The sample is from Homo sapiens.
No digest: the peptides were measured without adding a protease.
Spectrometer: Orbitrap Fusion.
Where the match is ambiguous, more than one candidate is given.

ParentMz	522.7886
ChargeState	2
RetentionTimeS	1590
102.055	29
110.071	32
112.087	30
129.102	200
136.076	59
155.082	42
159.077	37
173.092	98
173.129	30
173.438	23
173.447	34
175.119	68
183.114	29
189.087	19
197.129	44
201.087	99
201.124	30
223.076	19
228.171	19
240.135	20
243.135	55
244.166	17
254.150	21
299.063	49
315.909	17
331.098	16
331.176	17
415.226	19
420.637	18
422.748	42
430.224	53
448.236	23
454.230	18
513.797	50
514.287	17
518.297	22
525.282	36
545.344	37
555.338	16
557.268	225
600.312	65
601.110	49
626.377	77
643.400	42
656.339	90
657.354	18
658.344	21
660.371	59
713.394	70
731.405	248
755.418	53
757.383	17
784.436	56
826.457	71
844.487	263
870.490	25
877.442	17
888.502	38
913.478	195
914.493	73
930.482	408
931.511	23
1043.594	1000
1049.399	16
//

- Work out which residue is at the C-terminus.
  Leucine or isoleucine, symbol L/I.

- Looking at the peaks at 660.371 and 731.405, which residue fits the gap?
  For a gap of 71.034, the match is alanine (A), with residue mass 71.037.

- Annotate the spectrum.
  [(102.055, "imm(E)"), (112.087, "imm(R-NH3)"), (173.092, "a2"), (201.087, "b2"), (422.748, "y7++"), (448.236, "b8-H2O++"), (545.344, "y4"), (656.339, "b6"), (660.371, "y5"), (713.394, "y6-H2O"), (731.405, "y6"), (844.487, "y7"), (913.478, "b8")]

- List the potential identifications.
  1. AELADREKI	95%
2. AELADRKEI	5%

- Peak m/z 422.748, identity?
  It is y7++ at m/z 422.748: the last 7 residues (LADREKI), charge 2+.

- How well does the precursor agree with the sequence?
  The mass error is +1.5 ppm, as the calculated m/z is 522.7878.